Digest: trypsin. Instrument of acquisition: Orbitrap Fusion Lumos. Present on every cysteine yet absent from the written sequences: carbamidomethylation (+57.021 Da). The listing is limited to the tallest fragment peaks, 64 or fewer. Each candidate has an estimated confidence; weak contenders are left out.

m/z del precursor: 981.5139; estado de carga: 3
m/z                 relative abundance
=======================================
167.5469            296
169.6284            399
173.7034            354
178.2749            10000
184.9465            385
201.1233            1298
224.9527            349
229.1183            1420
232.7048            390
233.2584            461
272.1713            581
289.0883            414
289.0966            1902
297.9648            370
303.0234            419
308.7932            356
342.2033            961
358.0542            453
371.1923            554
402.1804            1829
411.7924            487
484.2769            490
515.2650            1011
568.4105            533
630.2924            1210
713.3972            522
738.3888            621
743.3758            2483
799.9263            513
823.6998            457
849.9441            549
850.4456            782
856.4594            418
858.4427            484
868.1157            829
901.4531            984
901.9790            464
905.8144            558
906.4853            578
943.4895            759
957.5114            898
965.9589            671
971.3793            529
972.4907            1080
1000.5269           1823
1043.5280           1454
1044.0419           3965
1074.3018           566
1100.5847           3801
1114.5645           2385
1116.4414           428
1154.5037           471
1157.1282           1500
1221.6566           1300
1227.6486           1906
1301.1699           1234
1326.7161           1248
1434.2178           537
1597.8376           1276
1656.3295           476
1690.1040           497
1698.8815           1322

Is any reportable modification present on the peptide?
No, none.

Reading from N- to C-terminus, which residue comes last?
R (arginine).

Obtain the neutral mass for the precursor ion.
2941.520 Da. Working: subtract the proton mass 1.00728 from the m/z, then multiply by 3.

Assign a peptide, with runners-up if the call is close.
DIICQIISSTITGDVVLAAAYSHELPR
Confidence: 99%

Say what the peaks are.
1044.04 is y20++, 1100.58 is y21++, 743.38 is b6, 1114.56 is y10, 1227.65 is y11, 289.10 is int CQ, 402.18 is int ICQ, 1000.53 is y19++, 1157.13 is y22++, 1043.53 is y9, 229.12 is b2, 1698.88 is y16, 201.12 is a2, 1597.84 is y15, 1326.72 is y12, 1301.17 is y24++, 630.29 is b5, 972.49 is y8, 515.27 is int IICQ, 901.45 is y7, 342.20 is b3, 850.45 is y16++ 13C, 943.49 is b8, 738.39 is y6, 272.17 is y2, 906.49 is y17++, 371.19 is int GDVV, 849.94 is y16++, 713.40 is y13++, 856.46 is b7

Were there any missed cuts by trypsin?
There are none.

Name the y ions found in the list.
y2, y6, y7, y8, y9, y10, y11, y12, y13, y15, y16, y17, y19, y20, y21, y22 and y24.

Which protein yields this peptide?
Large ribosomal subunit protein uL18 (RPL5, P26321), residues 59 to 85.

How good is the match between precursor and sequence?
Computed m/z 981.5146, giving -0.7 ppm error.